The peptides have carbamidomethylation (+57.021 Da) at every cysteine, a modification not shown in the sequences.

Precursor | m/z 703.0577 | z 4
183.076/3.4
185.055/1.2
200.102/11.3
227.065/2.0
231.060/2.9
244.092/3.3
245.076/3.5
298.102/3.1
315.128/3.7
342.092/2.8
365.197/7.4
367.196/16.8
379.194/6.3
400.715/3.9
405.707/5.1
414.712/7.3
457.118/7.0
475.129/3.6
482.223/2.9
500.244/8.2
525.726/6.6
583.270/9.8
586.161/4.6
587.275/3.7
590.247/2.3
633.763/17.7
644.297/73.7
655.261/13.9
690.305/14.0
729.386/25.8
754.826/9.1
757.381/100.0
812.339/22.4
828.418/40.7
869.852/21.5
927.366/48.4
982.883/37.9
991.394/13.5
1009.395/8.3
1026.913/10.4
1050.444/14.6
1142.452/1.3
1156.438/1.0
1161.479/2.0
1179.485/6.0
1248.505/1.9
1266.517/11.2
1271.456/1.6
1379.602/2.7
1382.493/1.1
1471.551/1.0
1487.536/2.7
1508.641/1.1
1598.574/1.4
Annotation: 367.20 y3 | 482.22 y4 | 583.27 y5 | 812.34 y7 | 1050.44 y9 | 525.73 y9(2+) | 1179.49 y10 | 590.25 y10(2+) | 1266.52 y11 | 633.76 y11(2+) | 1379.60 y12 | 690.31 y12(2+) | 1508.64 y13 | 754.83 y13(2+) | 869.85 y15(2+) | 927.37 y16(2+) | 991.39 y17(2+) | 1026.91 y18(2+) | 500.24 b4 | 587.28 b5 | 644.30 b6 | 757.38 b7 | 379.19 b7(2+) | 828.42 b8 | 414.71 b8(2+) | 1161.48 y10-H2O | 1248.51 y11-H2O | 982.88 y17-NH3(2+) | 405.71 b8-H2O(2+) | 729.39 a7 | 200.10 internal-AQ | 227.07 internal-DE-H2O | 231.06 internal-DD | 244.09 internal-QD | 245.08 internal-DE | 315.13 internal-AQD | 475.13 internal-DDDE
Proposed peptides:
1. DRIDSGLAQDDDELSEHTNDTDGYK 0.99
Chemical formula: C113H173N33O51; Bond coverage: 16 of 24; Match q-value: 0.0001; Taxon: Mycolicibacterium smegmatis

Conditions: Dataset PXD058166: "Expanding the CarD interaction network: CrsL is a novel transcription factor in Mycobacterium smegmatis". The biological material was derived from Mycolicibacterium smegmatis. Experimental condition: material: cells; genotype: ApeB-FLAG; treatment: anhydrotetracycline induction; dose: 10 ng/mL anhydrotetracycline; time: stationary phase (24 h); medium: Middlebrook 7H9 with 0.2% glycerol and 0.05% Tween 80; extract: anti-FLAG immunoprecipitation eluate. The protease here was trypsin. Tandem mass spectra were obtained on Orbitrap Fusion Lumos by means of HCD fragmentation.